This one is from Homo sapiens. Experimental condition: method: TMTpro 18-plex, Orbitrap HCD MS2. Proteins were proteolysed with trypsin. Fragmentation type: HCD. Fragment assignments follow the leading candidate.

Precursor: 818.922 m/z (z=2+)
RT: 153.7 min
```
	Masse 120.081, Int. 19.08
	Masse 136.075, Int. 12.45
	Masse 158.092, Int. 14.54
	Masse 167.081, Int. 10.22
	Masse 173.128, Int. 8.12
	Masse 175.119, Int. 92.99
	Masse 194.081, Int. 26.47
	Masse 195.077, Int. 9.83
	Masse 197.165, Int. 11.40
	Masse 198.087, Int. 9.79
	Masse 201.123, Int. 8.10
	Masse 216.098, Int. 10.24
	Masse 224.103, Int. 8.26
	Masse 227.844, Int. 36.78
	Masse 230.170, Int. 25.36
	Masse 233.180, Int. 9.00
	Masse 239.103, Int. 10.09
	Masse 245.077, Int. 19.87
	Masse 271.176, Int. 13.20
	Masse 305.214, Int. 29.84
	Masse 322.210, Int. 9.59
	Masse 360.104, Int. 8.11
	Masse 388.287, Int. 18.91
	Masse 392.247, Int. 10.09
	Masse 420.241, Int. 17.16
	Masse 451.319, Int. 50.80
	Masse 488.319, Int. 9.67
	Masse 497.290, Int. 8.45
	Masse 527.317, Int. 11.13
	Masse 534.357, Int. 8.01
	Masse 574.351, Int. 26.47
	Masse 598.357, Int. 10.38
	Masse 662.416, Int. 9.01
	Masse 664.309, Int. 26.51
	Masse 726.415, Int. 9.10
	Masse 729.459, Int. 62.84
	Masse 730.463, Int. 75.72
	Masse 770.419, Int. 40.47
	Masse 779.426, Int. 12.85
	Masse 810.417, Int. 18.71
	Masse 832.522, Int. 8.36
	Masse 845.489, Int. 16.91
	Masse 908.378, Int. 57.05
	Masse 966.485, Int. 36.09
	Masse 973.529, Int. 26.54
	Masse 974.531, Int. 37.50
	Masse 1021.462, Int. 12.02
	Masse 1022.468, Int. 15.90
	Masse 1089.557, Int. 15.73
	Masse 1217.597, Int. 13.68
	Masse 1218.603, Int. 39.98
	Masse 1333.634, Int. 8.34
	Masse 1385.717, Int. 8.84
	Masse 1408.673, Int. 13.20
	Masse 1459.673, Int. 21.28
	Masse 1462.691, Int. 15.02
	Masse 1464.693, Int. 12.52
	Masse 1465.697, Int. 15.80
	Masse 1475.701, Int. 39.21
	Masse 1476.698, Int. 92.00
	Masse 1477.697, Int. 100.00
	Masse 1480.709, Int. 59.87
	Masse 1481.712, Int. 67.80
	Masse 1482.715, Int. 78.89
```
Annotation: 175.119 -> y1+ | 488.319 -> y4+ | 729.459 -> y6+ | 973.529 -> y8+ | 1217.597 -> y10+ | 420.241 -> b1+ | 664.309 -> b3+ | 908.378 -> b5+ | 1021.462 -> b6+ | 158.092 -> y1-NH3+ | 271.176 -> y2-NH3+ | 392.247 -> a1+ | 360.104 -> int. DED | 305.214 -> whole tag
Hits:
* [TMTpro]-DEDEDIQSILR	firm, 99%
Modified residues: a TMTpro tag on the N-terminus; Chemical formula: C62[13C]7H114N16[15N]2O27; Explained intensity: 24%; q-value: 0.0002; Species: Homo sapiens; Neutral mass: 1635.829 Da; Order not fixed by the main ion series: E2-D3, E4-D5, S8-L10